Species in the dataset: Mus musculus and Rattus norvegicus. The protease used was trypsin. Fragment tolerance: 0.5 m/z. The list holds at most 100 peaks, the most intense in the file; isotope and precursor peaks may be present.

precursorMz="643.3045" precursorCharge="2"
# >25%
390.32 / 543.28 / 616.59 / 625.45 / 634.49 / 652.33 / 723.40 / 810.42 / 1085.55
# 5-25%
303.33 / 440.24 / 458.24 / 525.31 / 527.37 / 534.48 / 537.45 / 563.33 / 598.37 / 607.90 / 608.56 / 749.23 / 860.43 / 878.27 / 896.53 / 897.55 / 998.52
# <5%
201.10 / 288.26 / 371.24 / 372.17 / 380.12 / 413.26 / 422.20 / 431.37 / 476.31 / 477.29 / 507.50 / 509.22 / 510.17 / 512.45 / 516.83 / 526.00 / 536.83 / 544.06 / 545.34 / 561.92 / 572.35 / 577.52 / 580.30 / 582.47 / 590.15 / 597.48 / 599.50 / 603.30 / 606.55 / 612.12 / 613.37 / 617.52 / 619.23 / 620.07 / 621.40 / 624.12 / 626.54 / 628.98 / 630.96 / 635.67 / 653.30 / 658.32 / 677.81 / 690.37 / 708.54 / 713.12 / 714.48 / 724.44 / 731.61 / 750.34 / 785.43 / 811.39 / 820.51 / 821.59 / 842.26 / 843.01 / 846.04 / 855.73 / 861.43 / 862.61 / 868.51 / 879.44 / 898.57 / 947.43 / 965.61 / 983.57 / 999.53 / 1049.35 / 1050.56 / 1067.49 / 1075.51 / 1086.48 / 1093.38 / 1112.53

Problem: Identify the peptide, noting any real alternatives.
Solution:
1. SLSTSSADFSQR - 99%

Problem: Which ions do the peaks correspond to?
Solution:
ion	m/z
y2+	303.33
y3+	390.32
y4+	537.45
y5+	652.33
y6+	723.40
y7+	810.42
y8+	897.55
y9+	998.52
y10+	1085.55
y10++	543.28
b2+	201.10
b3+	288.26
b5+	476.31
b6+	563.33
b9+	896.53
b10+	983.57
y8-H2O++	440.24
y10-H2O++	534.48
b4-H2O+	371.24
b5-H2O+	458.24
b6-H2O+	545.34
b10-H2O+	965.61
prec-H2O++	634.49
b5+ isotope	477.29
y5+ isotope	653.30
y6+ isotope	724.44
y7+ isotope	811.39
y8+ isotope	898.57
y9+ isotope	999.53
y10+ isotope	1086.48

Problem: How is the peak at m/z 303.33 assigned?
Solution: It is y2+ at m/z 303.33: the last 2 residues (QR), charge 1+.

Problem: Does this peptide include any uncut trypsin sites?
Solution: No missed cleavages.

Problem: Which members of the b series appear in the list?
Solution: b2, b3, b5, b6, b9 and b10.